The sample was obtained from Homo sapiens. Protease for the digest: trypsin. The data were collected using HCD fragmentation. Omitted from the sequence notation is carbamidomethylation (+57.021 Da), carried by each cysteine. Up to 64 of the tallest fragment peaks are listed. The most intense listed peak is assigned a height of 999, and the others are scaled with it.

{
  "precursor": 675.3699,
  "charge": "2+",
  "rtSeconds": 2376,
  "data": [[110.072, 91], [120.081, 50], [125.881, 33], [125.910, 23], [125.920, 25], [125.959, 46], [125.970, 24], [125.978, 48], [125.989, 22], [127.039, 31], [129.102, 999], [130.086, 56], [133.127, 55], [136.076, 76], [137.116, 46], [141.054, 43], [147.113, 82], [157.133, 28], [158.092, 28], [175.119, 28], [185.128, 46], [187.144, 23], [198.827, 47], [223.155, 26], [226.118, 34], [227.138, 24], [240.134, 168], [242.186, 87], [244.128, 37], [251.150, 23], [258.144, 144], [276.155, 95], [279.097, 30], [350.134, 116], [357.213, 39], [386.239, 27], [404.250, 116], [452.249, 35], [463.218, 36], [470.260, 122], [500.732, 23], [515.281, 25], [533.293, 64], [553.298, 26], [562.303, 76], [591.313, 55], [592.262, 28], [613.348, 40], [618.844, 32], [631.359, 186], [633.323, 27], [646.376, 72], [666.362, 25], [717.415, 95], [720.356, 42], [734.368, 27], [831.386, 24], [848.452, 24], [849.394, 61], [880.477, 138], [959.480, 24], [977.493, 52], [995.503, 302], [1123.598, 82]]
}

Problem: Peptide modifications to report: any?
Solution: Reportable modification: yes; acetylation on the N-terminus.

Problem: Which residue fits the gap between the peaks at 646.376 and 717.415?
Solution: The residue mass of alanine (A) is 71.037, which matches the gap of 71.039.

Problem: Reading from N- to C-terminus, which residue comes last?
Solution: Residue: lysine (K).

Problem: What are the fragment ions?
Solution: 147.113 = y1; 276.155 = y2; 404.250 = y3; 533.293 = y4; 646.376 = y5; 717.415 = y6; 880.477 = y7; 995.503 = y8; 1123.598 = y9; 562.303 = y9 2+; 618.844 = y10 2+; 227.138 = b2; 470.260 = b4; 633.323 = b5; 129.102 = y1-H2O; 130.086 = y1-NH3; 258.144 = y2-H2O; 386.239 = y3-H2O; 515.281 = y4-H2O; 977.493 = y8-H2O; 553.298 = y9-H2O 2+; 452.249 = b4-H2O; 666.362 = p-H2O 2+; 350.134 = internal DYA; 357.213 = internal LKD; 463.218 = internal DYAL; 136.076 = immonium Y

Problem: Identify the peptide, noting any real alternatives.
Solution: (+42.01)-ALKDYALEKEK, probability 0.99

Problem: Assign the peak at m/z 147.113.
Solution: Peak at m/z 147.113, assigned y1: the last residue (K), charge 1+.

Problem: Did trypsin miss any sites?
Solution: Cleavage did not occur after K3 and K9; the total is 2.